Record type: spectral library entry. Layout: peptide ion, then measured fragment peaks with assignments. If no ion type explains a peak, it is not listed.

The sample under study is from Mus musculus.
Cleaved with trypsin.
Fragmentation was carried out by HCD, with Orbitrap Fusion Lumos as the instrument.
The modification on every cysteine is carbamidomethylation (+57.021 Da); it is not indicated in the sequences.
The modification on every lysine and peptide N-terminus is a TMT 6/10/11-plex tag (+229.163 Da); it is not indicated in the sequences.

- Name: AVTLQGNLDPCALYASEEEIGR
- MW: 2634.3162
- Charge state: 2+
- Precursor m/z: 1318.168
#peak_mz INTENSITY Ion
158.092 2 y1-NH3
175.119 6 y1
215.114 2 y2-NH3
230.170 23 tag ion
232.140 3 y2
258.091 3 PC internal
273.213 11 a1
301.207 34 b1
328.198 1 y3-NH3
329.128 8 PCA internal
345.225 8 y3
372.281 10 a2
400.276 27 b2
442.212 5 PCAL internal
473.329 4 a3
474.267 6 y4
475.167 1 SEEE internal
483.313 6 b3-H2O
501.324 34 b3
586.413 6 a4
596.398 5 b4-H2O
603.310 7 y5
605.275 2 PCALY internal
614.408 14 b4
676.313 2 PCALYA internal
714.472 4 a5
732.353 2 y6
742.466 16 b5
799.489 6 b6
819.385 6 y7
885.537 3 a7
890.422 6 y8
913.530 13 b7
998.619 2 a8
1026.614 4 b8
1053.485 7 y9
1123.632 1 b9-H2O
1124.618 5 b9-NH3
1141.642 24 b9
1166.570 4 y10
1167.572 4 y10 isotope
1237.608 5 y11
1309.663 2 precursor-NH3++
1397.636 1 y12
1398.636 2 y12 isotope
1398.738 1 b11
1476.682 4 y13-H2O
1477.677 6 y13-NH3
1494.689 69 y13
1495.692 100 y13 isotope
1592.699 1 y14-NH3
1609.718 3 y14
1610.718 5 y14 isotope
1893.864 2 y17
1894.865 4 y17 isotope
END
Estimated probability: 99%